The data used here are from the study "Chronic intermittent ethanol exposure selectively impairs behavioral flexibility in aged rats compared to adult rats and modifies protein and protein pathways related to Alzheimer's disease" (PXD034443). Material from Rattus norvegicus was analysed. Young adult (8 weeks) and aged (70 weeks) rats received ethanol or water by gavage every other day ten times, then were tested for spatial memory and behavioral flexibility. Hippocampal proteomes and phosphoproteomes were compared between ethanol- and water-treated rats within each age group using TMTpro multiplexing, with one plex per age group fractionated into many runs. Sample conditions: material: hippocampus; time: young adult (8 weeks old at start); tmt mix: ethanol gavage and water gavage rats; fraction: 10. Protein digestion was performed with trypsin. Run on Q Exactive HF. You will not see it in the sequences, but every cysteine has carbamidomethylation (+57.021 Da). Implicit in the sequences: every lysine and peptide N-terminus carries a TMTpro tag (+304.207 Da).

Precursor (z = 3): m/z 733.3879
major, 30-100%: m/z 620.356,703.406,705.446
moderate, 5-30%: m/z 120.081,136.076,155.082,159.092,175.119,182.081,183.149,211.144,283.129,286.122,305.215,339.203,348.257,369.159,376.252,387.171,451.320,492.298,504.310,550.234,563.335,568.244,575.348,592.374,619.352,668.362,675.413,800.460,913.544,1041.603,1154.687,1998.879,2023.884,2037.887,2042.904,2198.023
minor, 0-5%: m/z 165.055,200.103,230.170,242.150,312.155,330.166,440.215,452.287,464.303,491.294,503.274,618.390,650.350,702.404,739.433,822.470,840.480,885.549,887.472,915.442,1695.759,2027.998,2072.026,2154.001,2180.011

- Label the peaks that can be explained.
  182.081 [y1], 283.129 [y2], 568.244 [y5], 376.252 [b1], 504.310 [b2], 575.348 [b3], 703.406 [b4], 800.460 [b5], 913.544 [b6], 1041.603 [b7], 1154.687 [b8], 550.234 [y5-H2O], 348.257 [a1], 675.413 [a4], 885.549 [a6], 155.082 [internal PG], 183.149 [internal PI-CO], 200.103 [internal QA], 211.144 [internal PI], 242.150 [internal IQ], 286.122 [internal PGM], 312.155 [internal LTD-H2O], 330.166 [internal LTD], 339.203 [internal QPI], 387.171 [internal PGMT], 452.287 [internal PIQL], 668.362 [internal PIQLTD], 120.081 [imm. F], 136.076 [imm. Y], 305.215 [intact tag]

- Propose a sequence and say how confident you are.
  AQAQPIQLTDLFPGMTY
Probability correct: 0.99
Could also be: -

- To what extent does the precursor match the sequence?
  The calculated m/z comes out at 733.3877, for an error of +0.2 ppm.

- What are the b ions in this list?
  b1, b2, b3, b4, b5, b6, b7 and b8.

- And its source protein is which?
  Neurofascin (Nfasc, P97685), residues 1057 to 1073.

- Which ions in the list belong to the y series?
  y1, y2 and y5.